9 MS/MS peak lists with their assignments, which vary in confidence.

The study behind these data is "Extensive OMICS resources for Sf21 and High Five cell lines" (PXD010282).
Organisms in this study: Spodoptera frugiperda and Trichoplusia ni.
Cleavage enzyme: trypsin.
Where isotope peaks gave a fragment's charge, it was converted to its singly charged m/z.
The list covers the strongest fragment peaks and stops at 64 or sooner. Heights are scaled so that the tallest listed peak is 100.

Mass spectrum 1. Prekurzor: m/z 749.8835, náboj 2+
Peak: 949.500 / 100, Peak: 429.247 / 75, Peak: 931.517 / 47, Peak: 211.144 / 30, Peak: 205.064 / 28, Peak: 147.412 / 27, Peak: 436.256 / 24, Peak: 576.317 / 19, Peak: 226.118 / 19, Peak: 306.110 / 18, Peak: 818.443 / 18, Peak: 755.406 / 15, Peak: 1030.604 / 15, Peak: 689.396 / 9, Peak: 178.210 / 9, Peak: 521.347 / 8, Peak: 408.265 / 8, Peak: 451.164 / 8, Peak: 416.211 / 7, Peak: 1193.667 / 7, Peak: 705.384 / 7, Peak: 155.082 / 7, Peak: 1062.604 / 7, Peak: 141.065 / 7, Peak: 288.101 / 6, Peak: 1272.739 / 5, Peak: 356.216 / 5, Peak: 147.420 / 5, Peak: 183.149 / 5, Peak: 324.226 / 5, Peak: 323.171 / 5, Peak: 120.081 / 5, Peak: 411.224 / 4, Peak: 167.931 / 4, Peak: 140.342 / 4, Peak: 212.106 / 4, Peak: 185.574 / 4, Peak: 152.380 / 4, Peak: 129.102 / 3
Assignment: M[Oxidation]GTYVLELFPNAK
Match probability: 0.99
Assigned peaks: y4 = 429.247 | y5 = 576.317 | y6 = 689.396 | y7 = 818.443 | y8 = 931.517 | y9 = 1030.604 | y10 = 1193.667 | b2 = 205.064 | b3 = 306.110 | y1-18 = 129.102 | b2-64 = 141.065 | b3-18 = 288.101 | b4-18 = 451.164 | internal PN = 212.106 | internal LEL = 356.216 | imm. F = 120.081

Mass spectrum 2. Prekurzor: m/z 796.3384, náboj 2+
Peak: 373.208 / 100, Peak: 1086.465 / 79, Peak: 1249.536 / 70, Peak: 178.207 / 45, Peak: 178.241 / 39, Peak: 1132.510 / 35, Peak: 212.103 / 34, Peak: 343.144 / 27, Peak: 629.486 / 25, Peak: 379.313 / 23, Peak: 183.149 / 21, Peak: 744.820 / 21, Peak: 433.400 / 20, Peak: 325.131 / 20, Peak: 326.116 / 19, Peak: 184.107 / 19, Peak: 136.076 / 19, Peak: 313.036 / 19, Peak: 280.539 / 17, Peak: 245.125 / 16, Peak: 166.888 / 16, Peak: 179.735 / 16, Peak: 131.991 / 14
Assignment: NPMYGFYC[Carbamidomethyl]WPEK
Match probability: 0.90
Assigned peaks: y3 = 373.208 | y8 = 1086.465 | y9 = 1249.536 | b2 = 212.103 | b3 = 343.144 | b3-18 = 325.131 | b3-17 = 326.116 | a2 = 184.107 | imm. Y = 136.076

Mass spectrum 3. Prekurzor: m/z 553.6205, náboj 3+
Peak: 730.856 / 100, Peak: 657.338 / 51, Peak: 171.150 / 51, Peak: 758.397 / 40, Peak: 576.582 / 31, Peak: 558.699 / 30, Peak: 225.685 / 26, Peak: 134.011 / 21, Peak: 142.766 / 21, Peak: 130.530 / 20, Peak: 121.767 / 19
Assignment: VVM[Oxidation]ADQLAGHWFLR
Match probability: 0.60
Alternatives: anything else, 0.40
Assigned peaks: y5 = 758.397 | y11^2 = 657.338 | y12^2 = 730.856 | a2 = 171.150

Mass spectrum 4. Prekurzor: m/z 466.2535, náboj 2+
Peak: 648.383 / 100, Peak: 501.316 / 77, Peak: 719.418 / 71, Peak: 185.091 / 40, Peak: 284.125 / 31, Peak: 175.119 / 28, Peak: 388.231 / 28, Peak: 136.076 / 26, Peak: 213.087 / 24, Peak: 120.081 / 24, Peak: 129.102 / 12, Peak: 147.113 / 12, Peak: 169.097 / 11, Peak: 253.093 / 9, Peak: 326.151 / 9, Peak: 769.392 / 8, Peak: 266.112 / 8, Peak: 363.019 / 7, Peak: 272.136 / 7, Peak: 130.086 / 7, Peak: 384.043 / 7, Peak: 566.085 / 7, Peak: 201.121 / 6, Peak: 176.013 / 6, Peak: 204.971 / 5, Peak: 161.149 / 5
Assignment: DPAFLVNR
Match probability: 0.99
Assigned peaks: y1 = 175.119 | y3 = 388.231 | y4 = 501.316 | y5 = 648.383 | y6 = 719.418 | b2 = 213.087 | b3 = 284.125 | y2-17 = 272.136 | b3-18 = 266.112 | a2 = 185.091 | internal PA = 169.097 | imm. F = 120.081

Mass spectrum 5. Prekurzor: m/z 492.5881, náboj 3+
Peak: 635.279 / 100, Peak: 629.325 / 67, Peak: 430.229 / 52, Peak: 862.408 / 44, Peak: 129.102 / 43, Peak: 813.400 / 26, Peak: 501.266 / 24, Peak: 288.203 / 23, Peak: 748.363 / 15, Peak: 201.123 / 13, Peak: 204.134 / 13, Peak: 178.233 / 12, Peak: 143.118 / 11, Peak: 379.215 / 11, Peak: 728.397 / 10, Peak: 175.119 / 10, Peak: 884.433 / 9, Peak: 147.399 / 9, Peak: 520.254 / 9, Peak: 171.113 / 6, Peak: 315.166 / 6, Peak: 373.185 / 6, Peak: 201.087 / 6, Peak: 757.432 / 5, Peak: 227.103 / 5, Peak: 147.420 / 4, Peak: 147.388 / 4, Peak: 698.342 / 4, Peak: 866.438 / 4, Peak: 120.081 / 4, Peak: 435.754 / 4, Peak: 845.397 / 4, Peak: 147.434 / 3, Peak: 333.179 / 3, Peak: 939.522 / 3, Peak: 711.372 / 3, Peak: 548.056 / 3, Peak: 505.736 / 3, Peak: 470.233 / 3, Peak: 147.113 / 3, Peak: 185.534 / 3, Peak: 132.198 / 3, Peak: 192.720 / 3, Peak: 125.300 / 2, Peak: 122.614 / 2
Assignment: RSEFDINLAPEGK
Match probability: 0.99
Assigned peaks: y1 = 147.113 | y2 = 204.134 | y3 = 333.179 | y4 = 430.229 | y5 = 501.266 | y7 = 728.397 | b3 = 373.185 | b4 = 520.254 | b5 = 635.279 | b6 = 748.363 | b7 = 862.408 | y1-18 = 129.102 | y3-18 = 315.166 | y7-17 = 711.372 | internal PE = 227.103 | imm. F = 120.081

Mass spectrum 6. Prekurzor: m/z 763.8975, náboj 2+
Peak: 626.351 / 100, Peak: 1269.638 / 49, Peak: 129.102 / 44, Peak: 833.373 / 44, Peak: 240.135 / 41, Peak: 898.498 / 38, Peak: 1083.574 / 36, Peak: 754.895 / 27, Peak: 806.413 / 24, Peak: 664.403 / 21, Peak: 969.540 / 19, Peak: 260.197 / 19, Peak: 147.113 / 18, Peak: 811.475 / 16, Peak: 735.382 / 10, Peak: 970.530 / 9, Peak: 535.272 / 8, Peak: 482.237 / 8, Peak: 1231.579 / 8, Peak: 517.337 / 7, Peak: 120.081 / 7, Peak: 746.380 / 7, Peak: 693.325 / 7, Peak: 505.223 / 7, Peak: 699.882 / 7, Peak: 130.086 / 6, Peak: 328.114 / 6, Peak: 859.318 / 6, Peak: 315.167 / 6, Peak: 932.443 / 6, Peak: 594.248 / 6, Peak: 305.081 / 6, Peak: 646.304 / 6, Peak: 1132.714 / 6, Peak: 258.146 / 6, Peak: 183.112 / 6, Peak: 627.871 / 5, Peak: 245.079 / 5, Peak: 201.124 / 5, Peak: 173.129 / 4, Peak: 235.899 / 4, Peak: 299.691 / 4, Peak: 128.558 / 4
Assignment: EKGENASFFGSLLK
Match probability: 0.99
Assigned peaks: y1 = 147.113 | y2 = 260.197 | y5 = 517.337 | y6 = 664.403 | y7 = 811.475 | y8 = 898.498 | y9 = 969.540 | y10 = 1083.574 | y12 = 1269.638 | b2 = 258.146 | b3 = 315.167 | y1-18 = 129.102 | y1-17 = 130.086 | b2-18 = 240.135 | precursor-18^2 = 754.895 | internal SL-28 = 173.129 | internal SL-18 = 183.112 | internal SL = 201.124 | imm. F = 120.081

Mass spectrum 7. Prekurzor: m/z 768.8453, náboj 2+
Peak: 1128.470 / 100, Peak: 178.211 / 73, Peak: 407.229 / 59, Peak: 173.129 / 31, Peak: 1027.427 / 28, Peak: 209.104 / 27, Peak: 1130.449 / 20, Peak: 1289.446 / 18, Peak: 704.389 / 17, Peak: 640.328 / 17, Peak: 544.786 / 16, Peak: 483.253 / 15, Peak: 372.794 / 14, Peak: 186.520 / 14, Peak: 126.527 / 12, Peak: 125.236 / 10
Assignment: TVAHTMAEEC[Carbamidomethyl]PYK
Match probability: 0.90
Assigned peaks: y3 = 407.229 | y8 = 1027.427 | y9 = 1128.470 | b10 = 1130.449 | a2 = 173.129 | internal AH = 209.104

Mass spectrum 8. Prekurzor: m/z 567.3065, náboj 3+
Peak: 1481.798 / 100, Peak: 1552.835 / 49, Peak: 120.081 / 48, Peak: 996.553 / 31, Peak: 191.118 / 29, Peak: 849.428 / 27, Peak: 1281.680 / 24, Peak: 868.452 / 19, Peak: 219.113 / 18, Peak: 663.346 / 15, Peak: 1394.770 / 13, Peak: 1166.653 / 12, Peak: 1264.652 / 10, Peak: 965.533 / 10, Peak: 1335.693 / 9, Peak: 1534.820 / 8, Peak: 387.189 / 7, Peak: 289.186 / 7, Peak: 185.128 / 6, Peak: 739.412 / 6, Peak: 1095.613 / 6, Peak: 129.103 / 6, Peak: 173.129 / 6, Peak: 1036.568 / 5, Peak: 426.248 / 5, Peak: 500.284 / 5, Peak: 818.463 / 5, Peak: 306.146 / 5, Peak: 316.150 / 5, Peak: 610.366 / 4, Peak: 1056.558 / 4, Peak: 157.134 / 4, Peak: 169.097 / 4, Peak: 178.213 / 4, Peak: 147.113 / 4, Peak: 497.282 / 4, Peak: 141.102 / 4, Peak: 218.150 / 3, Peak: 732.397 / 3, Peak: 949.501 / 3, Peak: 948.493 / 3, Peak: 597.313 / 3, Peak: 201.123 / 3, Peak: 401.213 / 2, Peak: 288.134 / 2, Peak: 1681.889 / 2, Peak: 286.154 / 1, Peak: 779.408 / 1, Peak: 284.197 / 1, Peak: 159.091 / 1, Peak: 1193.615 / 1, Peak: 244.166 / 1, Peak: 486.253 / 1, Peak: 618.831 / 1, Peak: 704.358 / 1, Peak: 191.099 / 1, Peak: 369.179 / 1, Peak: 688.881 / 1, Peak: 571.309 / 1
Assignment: FASLDAVKEELAHAAK
Match probability: 0.99
Assigned peaks: y1 = 147.113 | y2 = 218.150 | y3 = 289.186 | y4 = 426.248 | y5 = 497.282 | y6 = 610.366 | y7 = 739.412 | y8 = 868.452 | y9 = 996.553 | y10 = 1095.613 | y11 = 1166.653 | y12 = 1281.680 | y13 = 1394.770 | y14 = 1481.798 | y15 = 1552.835 | b2 = 219.113 | b3 = 306.146 | b7 = 704.358 | y1-18 = 129.103 | y2-17 = 201.123 | y12-17 = 1264.652 | y13-18^2 = 688.881 | y14-18^2 = 732.397 | y15-18 = 1534.820 | b3-18 = 288.134 | b4-18 = 401.213 | a2 = 191.118 | internal LA-28 = 157.134 | internal LA = 185.128 | internal SLD = 316.150 | internal KEE-18 = 369.179 | internal KEE = 387.189 | internal VKEE = 486.253 | imm. F = 120.081

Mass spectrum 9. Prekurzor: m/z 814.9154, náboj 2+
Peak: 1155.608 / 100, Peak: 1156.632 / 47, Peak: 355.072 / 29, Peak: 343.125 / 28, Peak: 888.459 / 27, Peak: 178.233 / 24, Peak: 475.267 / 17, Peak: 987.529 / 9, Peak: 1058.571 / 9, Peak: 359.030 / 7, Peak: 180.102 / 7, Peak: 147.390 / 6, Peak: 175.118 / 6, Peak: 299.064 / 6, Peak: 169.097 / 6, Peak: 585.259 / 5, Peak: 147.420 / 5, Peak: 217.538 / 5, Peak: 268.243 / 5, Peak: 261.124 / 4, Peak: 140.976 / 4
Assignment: DSGTLPAVGQLDQATR
Match probability: 0.90
Assigned peaks: y1 = 175.118 | y4 = 475.267 | y8 = 888.459 | y9 = 987.529 | y10 = 1058.571 | y11 = 1155.608 | b4-18 = 343.125 | internal PA = 169.097